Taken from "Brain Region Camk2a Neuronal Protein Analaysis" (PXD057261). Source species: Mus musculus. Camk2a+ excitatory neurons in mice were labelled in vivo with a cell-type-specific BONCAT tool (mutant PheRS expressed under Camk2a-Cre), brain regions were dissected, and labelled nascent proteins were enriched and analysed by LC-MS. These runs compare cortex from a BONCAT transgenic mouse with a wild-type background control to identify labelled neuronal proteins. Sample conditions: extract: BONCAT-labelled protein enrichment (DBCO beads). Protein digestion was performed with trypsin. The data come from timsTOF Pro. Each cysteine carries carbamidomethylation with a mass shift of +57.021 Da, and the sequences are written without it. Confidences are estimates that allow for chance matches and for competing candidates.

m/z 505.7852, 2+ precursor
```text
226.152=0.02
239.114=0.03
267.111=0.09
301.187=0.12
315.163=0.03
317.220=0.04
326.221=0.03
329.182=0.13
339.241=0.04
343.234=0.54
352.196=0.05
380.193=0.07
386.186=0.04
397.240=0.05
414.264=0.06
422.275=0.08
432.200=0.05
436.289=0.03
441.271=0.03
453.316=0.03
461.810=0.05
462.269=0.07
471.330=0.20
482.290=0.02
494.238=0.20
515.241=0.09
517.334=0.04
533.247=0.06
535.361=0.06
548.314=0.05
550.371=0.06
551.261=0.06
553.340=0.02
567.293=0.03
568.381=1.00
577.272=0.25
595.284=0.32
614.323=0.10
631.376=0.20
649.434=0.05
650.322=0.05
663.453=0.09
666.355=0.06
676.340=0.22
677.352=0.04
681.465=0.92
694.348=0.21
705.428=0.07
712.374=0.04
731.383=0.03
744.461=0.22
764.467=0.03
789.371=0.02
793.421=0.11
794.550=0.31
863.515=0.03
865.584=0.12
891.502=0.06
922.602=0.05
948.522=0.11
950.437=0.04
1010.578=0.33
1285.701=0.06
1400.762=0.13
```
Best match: [Formyl]-THINTVVAK
Conf.: 0.85
Mods: formylation on the N-terminus | Monoisotopic mass: 1009.5556 Da | Error: +0.2 ppm | Bond coverage: 7 of 8 | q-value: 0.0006 | Protein: Reticulon-1 (Rtn1, Q8K0T0) | Position in protein: 759-767 | Species: Mus musculus | Measured neutral mass: 1009.556 Da
Ions assigned: {"317.220": "y3", "517.334": "y5", "631.376": "y6", "744.461": "y7", "441.271": "y8++", "267.111": "b2", "380.193": "b3", "494.238": "b4", "595.284": "b5", "694.348": "b6", "793.421": "b7", "863.515": "y8-H2O", "577.272": "b5-H2O", "676.340": "b6-H2O", "239.114": "a2", "352.196": "a3", "567.293": "a5", "666.355": "a6", "329.182": "internal INT"}